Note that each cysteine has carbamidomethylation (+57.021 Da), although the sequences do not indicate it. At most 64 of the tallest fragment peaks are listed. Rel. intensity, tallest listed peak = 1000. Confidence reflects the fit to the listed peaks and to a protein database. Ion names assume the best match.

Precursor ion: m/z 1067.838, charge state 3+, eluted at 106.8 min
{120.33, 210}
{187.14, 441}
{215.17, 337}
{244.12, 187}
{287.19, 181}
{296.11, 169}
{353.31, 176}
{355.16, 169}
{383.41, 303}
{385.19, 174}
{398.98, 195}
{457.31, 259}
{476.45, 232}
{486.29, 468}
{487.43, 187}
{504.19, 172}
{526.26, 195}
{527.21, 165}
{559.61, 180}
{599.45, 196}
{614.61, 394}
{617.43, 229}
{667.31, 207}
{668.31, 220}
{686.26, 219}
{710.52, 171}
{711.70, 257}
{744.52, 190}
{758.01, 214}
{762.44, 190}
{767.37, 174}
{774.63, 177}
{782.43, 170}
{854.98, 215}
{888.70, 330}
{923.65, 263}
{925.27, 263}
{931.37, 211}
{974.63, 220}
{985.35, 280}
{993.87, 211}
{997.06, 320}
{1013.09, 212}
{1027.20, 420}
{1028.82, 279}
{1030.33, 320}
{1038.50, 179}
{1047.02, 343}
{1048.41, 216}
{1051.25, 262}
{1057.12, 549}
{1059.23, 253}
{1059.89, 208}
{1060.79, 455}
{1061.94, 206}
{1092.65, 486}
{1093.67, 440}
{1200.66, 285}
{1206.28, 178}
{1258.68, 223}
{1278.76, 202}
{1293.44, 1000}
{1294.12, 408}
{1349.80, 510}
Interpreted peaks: y13^2 711.70 | y19^2 1028.82 | y19^3 686.26 | y21^3 762.44 | y25^2 1349.80 | b2 215.17 | b5 504.19 | b6 617.43 | b4-H2O 355.16 | b5-H2O 486.29 | b6-H2O 599.45 | a2 187.14 | y24^2 or y11 1293.44 | immonium F 120.33 | b5-H2O+i 487.43
Suggested sequence: TLTGMIADDVEAFDAVMGAYGLPKNTDEEK
Conf.: weak, 60%
Other possibilities: something unlisted (weak, 40%)
Precursor neutral mass: 3200.492 Da

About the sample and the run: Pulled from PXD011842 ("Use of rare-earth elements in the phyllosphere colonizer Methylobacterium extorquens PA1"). Sample origin: Methylorubrum extorquens PA1. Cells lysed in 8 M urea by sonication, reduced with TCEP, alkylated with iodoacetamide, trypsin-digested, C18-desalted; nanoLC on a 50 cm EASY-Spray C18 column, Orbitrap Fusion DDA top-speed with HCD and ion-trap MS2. The proteins were cleaved with trypsin. The measurements used Orbitrap Fusion as the mass spectrometer and HCD for fragmentation. Fragment masses are of low resolution, good to about 0.5 m/z.